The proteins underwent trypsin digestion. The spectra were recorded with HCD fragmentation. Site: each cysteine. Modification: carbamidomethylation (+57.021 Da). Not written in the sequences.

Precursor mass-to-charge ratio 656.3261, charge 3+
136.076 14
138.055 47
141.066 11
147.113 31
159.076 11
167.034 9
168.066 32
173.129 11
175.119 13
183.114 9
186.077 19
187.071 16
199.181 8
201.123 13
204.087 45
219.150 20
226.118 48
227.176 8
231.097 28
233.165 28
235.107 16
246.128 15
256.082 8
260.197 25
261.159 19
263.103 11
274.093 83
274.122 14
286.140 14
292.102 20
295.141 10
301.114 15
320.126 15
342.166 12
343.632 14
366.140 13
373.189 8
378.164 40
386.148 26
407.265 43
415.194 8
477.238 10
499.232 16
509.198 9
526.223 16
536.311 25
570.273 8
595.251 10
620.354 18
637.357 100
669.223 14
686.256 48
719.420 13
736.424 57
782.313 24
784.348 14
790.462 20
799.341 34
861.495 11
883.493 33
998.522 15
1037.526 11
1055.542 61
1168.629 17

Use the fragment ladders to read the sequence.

Since the precursor at m/z 656.3261 has charge 3+, its neutral mass is 1965.956 Da.

Reading the y ions from the C-terminus, with water plus a proton (19.018) as the start:
y1 147.113: +128.095 = K
y2 260.197: +113.084 = L/I
y3 407.265: +147.068 = F
y4 536.311: +129.046 = E
y5 637.357: +101.046 = T
y6 736.424: +99.067 = V
y7 883.493: +147.069 = F
y8 998.522: +115.029 = D
y9 1055.542: +57.020 = G
y10 1168.629: +113.087 = L/I
Step from the final y ion to the whole peptide (MH+): 798.33 = an unresolved gap

The b series is read from the N-terminus and starts from a proton (1.007):
b(n) 187.071: +186.064 = possibly W, or A + D, or E + G (order not shown)
b(n) 301.114: +114.043 = N
b(n) 526.223: +225.109 = possibly P + Q (order not shown)
b(n) 686.256: +160.033 = C(+57.02)
b(n) 799.341: +113.085 = L/I

Sequence with mass gaps: [gap 186.064]N[gap 225.109]CLLGDFVTEFLK. L stands for leucine or isoleucine, which have the same mass.

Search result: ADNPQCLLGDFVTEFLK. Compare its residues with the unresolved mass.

186.064 = AD (calculated 186.064)
225.109 = PQ (calculated 225.111)
Peptide mass: 1965.951 Da (calculated).

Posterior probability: 99%
Fragment matches: y1 (147.113) | y2 (260.197) | y3 (407.265) | y4 (536.311) | y5 (637.357) | y6 (736.424) | y7 (883.493) | y8 (998.522) | y9 (1055.542) | y10 (1168.629) | b2 (187.071) | b3 (301.114) | b5 (526.223) | b6 (686.256) | b7 (799.341) | y9-H2O (1037.526) | b5-NH3 (509.198) | b6-NH3 (669.223) | b7-NH3 (782.313) | a2 (159.076) | internal VT-CO (173.129) | internal VT-H2O (183.114) | internal LL-CO (199.181) | internal VT (201.123) | internal PQ (226.118) | internal LL (227.176) | internal TE (231.097) | internal FL-CO (233.165) | internal DF-CO (235.107) | internal CL-CO (246.128) | internal FL (261.159) | internal DF (263.103) | internal CL (274.122) | internal LGD (286.140) | internal GDF (320.126) | internal TEF (378.164) | internal PQC (386.148) | internal FVTE (477.238) | internal PQCL (499.232)